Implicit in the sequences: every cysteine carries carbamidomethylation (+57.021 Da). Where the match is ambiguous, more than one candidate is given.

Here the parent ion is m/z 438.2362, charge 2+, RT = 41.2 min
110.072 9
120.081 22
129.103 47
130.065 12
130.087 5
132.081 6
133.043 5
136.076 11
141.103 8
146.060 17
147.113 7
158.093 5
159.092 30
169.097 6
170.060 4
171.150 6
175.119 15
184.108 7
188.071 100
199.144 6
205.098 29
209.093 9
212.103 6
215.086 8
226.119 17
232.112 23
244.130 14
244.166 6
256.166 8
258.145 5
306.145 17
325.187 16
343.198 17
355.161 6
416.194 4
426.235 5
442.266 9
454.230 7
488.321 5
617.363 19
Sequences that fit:
#1 DKVVQTW [highly likely]
Bond coverage: 5 of 6 | Protein's organism: Mus musculus | Measured neutral mass: 874.458 Da
Assignments: 205.098: y1, 306.145: y2, 244.130: b2, 343.198: b3, 442.266: b4, 416.194: y3-H2O, 226.119: b2-H2O, 325.187: b3-H2O, 159.092: W immonium

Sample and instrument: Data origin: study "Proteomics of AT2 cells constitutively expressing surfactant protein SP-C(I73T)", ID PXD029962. This one is from Mus musculus. Protein cleavage by trypsin. Instrument: Q Exactive HF (fragmentation by HCD).